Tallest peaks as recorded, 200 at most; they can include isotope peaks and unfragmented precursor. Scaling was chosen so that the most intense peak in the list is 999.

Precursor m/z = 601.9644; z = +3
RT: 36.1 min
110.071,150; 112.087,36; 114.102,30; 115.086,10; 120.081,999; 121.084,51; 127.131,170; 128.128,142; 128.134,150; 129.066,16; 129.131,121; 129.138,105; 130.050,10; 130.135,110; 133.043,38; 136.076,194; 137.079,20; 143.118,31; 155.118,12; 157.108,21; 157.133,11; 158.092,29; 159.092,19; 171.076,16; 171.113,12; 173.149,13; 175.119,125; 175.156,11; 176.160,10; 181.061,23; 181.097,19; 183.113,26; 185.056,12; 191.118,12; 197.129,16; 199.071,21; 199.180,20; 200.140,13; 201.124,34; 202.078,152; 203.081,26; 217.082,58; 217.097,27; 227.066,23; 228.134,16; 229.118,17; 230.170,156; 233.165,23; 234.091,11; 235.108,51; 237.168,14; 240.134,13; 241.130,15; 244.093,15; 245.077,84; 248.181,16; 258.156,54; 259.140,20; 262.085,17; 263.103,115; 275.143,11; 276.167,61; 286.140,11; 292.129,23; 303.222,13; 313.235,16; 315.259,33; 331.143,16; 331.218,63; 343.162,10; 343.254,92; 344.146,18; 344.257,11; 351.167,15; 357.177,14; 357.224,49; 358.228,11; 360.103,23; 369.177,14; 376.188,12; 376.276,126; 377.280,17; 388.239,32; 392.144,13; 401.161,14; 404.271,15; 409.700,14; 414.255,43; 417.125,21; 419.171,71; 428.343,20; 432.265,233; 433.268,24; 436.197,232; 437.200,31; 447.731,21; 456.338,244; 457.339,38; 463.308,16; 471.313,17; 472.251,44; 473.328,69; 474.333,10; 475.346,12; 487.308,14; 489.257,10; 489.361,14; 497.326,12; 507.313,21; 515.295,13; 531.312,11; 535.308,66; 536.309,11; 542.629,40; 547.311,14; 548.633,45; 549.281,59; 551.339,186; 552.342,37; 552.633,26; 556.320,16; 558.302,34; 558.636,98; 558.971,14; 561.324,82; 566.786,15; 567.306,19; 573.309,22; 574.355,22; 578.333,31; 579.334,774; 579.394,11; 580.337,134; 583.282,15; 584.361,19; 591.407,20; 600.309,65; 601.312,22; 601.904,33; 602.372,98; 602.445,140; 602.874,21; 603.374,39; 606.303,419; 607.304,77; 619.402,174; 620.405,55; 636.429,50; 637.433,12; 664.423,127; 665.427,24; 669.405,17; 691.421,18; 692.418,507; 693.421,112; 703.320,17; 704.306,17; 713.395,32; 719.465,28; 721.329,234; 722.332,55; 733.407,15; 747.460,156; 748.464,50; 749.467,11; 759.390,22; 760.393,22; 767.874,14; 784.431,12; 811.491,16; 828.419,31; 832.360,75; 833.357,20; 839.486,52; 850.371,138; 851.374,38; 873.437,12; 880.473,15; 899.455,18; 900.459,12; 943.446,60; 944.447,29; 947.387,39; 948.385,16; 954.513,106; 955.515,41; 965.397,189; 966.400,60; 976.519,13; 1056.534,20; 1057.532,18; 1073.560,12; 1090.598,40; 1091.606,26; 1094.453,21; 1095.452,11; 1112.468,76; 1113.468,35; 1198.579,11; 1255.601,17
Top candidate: [TMT6plex]-TTFIFDEN[Deamidated]GIC[Carbamidomethyl]TR (confidence 99%)
Chemical formula: C76[13C]4H123N18[15N]O26S | Error: +0.1 ppm | Share of listed intensity explained: 64% | Protein: thioredoxin-dependent peroxiredoxin (AOB46_14540, A0A0N0ZV47) | Residues: 120-132
Peak assignments: 120.081 Imm-F; 579.334 b3; 692.418 b4; 606.303 y5; 721.329 y6; 432.265 b2; 436.197 y3; 965.397 y8; 551.339 a3; 127.131 reporter; 230.170 intact tag; 128.134 reporter; 128.128 reporter; 850.371 y7; 580.337 b3 M+1; 664.423 a4; 175.119 y1; 129.131 reporter; 263.103 FD internal; 693.421 b4 M+1; 130.135 reporter; 954.513 b6; 129.138 reporter; 245.077 DE internal; 561.324 b3-H2O; 607.304 y5 M+1; 1112.468 y9; 832.360 y7-H2O; 419.171 y3-NH3; 331.218 b1; 276.167 y2; 966.400 y8 M+1; 549.281 y4; 217.082 DE-CO internal; 722.332 y6 M+1; 258.156 y2-H2O; 839.486 b5; 235.108 FD-CO internal; 121.084 Imm-F M+1; 414.255 b2-H2O; 955.515 b6 M+1; 947.387 y8-H2O; 133.043 Imm-C(cam); 851.374 y7 M+1; 552.342 a3 M+1; 112.087 Imm-R-NH3; 1113.468 y9 M+1; 437.200 y3 M+1; 143.118 GI-CO internal; 158.092 y1-NH3; 433.268 b2 M+1; 665.427 a4 M+1; 227.066 DE-H2O internal; 360.103 DEN[Deamidated] internal; 1094.453 y9-H2O; 157.108 y1-H2O; 417.125 DEN[Deamidated]G internal; 833.357 y7-H2O M+1; 259.140 y2-NH3; 703.320 y6-H2O; 262.085 C[Carbamidomethyl]T internal; 704.306 y6-NH3; 1255.601 b9; 811.491 a5; 948.385 y8-H2O M+1; 331.143 GIC[Carbamidomethyl] internal; 404.271 a2; 392.144 FDE internal; 303.222 a1; 171.113 GI internal; 376.188 IFD internal; 275.143 y4²⁺; 286.140 N[Deamidated]GI internal; 234.091 C[Carbamidomethyl]T-CO internal; 1095.452 y9-H2O M+1; 1198.579 b8

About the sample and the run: This one is from Chryseobacterium sp. P567. The sample: strain: WX1; material: cells; time: 24 h; medium: doxycycline degradation medium. The enzyme used for digestion was trypsin. The instrument in this experiment was Orbitrap Exploris 480; ions were fragmented by HCD.